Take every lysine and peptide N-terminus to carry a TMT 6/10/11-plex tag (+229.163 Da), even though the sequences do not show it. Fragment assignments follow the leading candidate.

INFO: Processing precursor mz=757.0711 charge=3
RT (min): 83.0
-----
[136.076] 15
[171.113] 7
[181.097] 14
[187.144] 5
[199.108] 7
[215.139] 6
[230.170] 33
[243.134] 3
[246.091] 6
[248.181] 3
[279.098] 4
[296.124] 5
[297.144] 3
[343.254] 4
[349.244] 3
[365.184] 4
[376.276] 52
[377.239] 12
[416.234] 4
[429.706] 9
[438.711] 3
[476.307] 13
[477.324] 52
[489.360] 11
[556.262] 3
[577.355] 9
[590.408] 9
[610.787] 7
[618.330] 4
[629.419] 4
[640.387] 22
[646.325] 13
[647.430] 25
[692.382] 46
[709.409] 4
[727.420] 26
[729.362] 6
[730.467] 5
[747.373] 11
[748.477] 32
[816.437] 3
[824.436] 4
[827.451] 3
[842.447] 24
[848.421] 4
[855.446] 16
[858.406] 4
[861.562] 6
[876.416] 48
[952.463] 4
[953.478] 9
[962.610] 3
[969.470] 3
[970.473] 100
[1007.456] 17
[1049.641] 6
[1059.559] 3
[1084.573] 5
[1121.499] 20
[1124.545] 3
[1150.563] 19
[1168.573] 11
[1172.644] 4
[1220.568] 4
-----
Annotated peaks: 230.170: whole tag, 376.276: y1, 416.234: b2, 489.360: y2, 590.408: y3, 618.330: a4, 629.419: y4-H2O, 646.325: b4, 647.430: y4, 729.362: b5-H2O, 730.467: y5-H2O, 747.373: b5, 748.477: y5, 848.421: a6, 858.406: b6-H2O, 861.562: y6, 876.416: b6, 962.610: y7, 1007.456: b7, 1049.641: y8, 1121.499: b8, 1220.568: b9
Sequence: ADTETEMNVSTITGTLK - firm, 99%
Elemental formula: C90[13C]8H167N21[15N]2O35S
Share of listed intensity explained: 39%
Organism: Drosophila melanogaster
Precursor neutral mass: 2268.191 Da
Stretches of unproven order: A1-D2, T3-E4

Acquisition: The sample material stems from Drosophila melanogaster. The sample: run type: fraction series; strain: w1118; material: thorax (skeletal muscle), male; mixed conditions: age 1 week and 8 weeks; fraction: 14. Proteins were digested with trypsin. The measurements used Orbitrap Fusion as the mass spectrometer and HCD for fragmentation.